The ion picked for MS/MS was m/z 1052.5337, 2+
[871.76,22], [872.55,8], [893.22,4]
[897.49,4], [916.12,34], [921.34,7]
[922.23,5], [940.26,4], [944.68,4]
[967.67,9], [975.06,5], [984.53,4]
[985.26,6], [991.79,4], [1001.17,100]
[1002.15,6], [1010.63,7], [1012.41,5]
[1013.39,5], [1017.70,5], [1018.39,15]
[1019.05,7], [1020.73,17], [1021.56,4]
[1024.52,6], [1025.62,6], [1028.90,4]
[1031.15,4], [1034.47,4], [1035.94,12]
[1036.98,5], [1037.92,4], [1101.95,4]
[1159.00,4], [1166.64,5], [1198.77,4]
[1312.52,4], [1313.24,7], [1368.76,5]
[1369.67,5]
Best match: [+57.0215]-GFTPLYMAAQENHLEVVK, outside chance
Observed mass: 2103.053 Da
Fragment ions:
[871.76,22] y15++, [872.55,8] ?, [893.22,4] ?
[897.49,4] ?, [916.12,34] ?, [921.34,7] ?
[922.23,5] ?, [940.26,4] ?, [944.68,4] ?
[967.67,9] y8, [975.06,5] ?, [984.53,4] ?
[985.26,6] ?, [991.79,4] ?, [1001.17,100] ?
[1002.15,6] ?, [1010.63,7] ?, [1012.41,5] ?
[1013.39,5] ?, [1017.70,5] ?, [1018.39,15] ?
[1019.05,7] ?, [1020.73,17] ?, [1021.56,4] ?
[1024.52,6] ?, [1025.62,6] ?, [1028.90,4] ?
[1031.15,4] ?, [1034.47,4] ?, [1035.94,12] ?
[1036.98,5] ?, [1037.92,4] ?, [1101.95,4] ?
[1159.00,4] ?, [1166.64,5] y10, [1198.77,4] ?
[1312.52,4] ?, [1313.24,7] ?, [1368.76,5] y12
[1369.67,5] ?

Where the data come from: Digestion was done with trypsin. Tandem mass spectra were obtained by CID. Expect fragment mass errors of up to 0.5 m/z.